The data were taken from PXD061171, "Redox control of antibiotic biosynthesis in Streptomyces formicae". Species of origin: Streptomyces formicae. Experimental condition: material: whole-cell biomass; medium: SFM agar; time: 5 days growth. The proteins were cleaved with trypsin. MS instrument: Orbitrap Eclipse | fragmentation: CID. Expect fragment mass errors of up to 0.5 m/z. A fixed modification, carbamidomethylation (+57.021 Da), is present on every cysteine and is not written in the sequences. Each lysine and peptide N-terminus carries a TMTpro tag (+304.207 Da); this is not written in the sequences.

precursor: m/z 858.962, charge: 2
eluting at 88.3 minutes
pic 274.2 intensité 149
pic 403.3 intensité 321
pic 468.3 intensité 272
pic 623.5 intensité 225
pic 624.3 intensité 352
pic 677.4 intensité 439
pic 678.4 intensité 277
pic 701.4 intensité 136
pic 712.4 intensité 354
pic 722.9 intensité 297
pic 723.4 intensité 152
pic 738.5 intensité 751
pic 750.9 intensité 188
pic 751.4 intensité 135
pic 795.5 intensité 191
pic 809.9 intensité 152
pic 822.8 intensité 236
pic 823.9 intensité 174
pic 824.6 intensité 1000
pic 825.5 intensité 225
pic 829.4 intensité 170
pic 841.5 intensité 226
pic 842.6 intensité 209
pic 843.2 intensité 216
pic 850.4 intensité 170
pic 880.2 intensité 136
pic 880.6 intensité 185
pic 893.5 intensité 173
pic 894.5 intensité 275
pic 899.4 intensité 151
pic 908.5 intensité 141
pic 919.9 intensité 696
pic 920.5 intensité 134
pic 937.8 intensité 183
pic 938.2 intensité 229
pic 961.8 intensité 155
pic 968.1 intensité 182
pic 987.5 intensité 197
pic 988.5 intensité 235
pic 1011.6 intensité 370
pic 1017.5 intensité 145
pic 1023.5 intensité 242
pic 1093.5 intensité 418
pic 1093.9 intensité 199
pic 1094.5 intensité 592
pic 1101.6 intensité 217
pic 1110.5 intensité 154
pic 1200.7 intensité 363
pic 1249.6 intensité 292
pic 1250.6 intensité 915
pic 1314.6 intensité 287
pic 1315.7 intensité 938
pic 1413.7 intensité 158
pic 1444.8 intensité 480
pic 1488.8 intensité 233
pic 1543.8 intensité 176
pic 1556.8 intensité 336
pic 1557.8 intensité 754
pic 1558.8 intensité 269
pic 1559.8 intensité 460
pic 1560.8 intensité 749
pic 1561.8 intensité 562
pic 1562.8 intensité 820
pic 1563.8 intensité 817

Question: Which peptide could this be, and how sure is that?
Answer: {"YGVAEYLVDEVR": "99%"}

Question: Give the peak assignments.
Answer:
274.2,y_2
403.3,y_3
468.3,b_1
624.3,b_3
677.4,b_4-H2O
824.6,b_5
825.5,b_5 isotope
893.5,y_7
987.5,b_6
1093.5,y_9
1249.6,y_11
1314.6,b_9

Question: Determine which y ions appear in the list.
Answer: y2, y3, y7, y9 and y11.

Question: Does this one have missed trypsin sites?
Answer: No.